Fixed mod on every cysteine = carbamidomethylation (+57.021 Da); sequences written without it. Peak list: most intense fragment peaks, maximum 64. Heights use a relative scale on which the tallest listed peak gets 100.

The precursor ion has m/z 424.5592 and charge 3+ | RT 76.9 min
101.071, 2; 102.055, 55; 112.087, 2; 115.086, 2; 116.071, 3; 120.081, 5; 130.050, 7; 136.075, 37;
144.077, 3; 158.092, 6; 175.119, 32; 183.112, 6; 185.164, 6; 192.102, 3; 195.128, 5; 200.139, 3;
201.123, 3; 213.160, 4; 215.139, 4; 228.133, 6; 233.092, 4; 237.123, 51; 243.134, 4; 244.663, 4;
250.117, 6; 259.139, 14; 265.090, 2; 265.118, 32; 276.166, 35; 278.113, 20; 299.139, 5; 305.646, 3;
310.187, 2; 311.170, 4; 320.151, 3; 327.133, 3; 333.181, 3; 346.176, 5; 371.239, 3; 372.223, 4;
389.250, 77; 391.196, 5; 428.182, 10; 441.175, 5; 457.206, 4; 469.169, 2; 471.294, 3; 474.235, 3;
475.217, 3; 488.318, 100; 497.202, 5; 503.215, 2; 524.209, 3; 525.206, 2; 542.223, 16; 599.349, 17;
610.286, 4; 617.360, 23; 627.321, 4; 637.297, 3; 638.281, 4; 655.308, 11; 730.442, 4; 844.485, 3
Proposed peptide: TYYNLEVLTR, very strong, 99%
Elemental formula: C58H90N14O18; Theoretical neutral mass: 1270.6558 Da; Error: +0.0 ppm; Intensity explained: 87%; Measured neutral mass: 1270.656 Da; Stretches of unproven order: T1-Y2
Marked peaks: y1 at 175.119, y2 at 276.166, y3 at 389.250, y3++ at 195.128, y4 at 488.318, y4++ at 244.663, y5 at 617.360, y6 at 730.442, y7 at 844.485, b2 at 265.118, b3 at 428.182, b4 at 542.223, b5 at 655.308, y1-NH3 at 158.092, y2-NH3 at 259.139, y3-H2O at 371.239, y3-NH3 at 372.223, y4-NH3 at 471.294, y5-H2O at 599.349, b4-H2O at 524.209, b5-H2O at 637.297, b5-NH3 at 638.281, a2 at 237.123, internal-VL-CO at 185.164, internal-NL-CO at 200.139, internal-VL at 213.160, internal-LT at 215.139, internal-NL at 228.133, internal-LE at 243.134, internal-YN-CO at 250.117, internal-YN at 278.113, internal-YY-CO at 299.139, internal-YY at 327.133, internal-YNL at 391.196, internal-YYN at 441.175, immonium E at 102.055, immonium R-NH3 at 112.087, immonium Y at 136.075

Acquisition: This one is from Marchantia polymorpha. Sample details: run type: fraction series; material: thallus with rhizoids; pooled conditions: Tak-1, Tak-2, Mpfer-1, Mpmri-1; extract: strong cation exchange fractionation; fraction: SCX fraction 8. Digestion of the proteins employed trypsin. Which instrument and fragmentation? Q Exactive Plus and HCD.